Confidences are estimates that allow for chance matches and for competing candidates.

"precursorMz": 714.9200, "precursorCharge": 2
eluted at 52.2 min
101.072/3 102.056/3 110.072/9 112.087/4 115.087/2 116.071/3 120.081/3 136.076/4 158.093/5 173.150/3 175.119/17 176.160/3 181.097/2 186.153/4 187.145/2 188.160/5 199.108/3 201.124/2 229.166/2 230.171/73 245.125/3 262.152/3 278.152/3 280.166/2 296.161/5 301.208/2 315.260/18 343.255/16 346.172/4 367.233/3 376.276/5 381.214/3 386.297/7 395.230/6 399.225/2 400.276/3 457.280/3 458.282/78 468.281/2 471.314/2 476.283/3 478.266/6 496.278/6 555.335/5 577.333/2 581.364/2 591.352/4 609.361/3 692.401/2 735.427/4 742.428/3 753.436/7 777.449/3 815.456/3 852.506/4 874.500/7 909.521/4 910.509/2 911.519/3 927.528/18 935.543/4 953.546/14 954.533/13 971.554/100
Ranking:
1. (tmt)-IDPPTVTITSR: 0.99
Molecular formula: C60[13C]4H110N15[15N]O20 | Theoretical neutral mass: 1427.8187 Da | Error: +4.7 ppm | Share of listed intensity explained: 77% | Bonds covered: 9 of 10 | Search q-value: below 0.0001 | Protein match: Zinc-alpha-2-glycoprotein (Azgp1, Q64726) | Position in protein: 199-209 | Measured neutral mass: 1427.825 Da | Order not fixed by the main ion series: I8-T9
Peak assignments: 112.087 -> immonium R-NH3 | 158.093 -> y1-NH3 | 175.119 -> y1 | 181.097 -> PT-H2O internal | 199.108 -> PT internal | 201.124 -> TV internal | 230.171 -> cleaved tag | 245.125 -> y2-NH3 | 262.152 -> y2 | 278.152 -> PPT-H2O internal | 280.166 -> y5-H2O++ | 296.161 -> PPT internal | 315.260 -> a1 | 343.255 -> b1 | 346.172 -> y3-NH3 | 395.230 -> PPTV internal | 399.225 -> PTVT internal | 458.282 -> b2 | 476.283 -> y4 | 496.278 -> PPTVT internal | 555.335 -> b3 | 577.333 -> y5 | 609.361 -> PPTVTI internal | 735.427 -> b5-H2O | 753.436 -> b5 | 777.449 -> y7 | 852.506 -> b6 | 874.500 -> y8 | 935.543 -> b7-H2O | 953.546 -> b7 | 954.533 -> y9-NH3 | 971.554 -> y9

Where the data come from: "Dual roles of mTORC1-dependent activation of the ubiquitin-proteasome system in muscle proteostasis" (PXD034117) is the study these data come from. Organism: Mus musculus. Proteomics of mouse muscle with chronic mTORC1 stimulation through muscle-specific Tsc1 deletion, with or without PKB/Akt stimulation, compared with controls. The study tests how mTORC1 drives ubiquitin-proteasome system stimulation and muscle atrophy. The sample: material: skeletal muscle. For digestion, trypsin was used. Analysis was carried out on Q Exactive HF.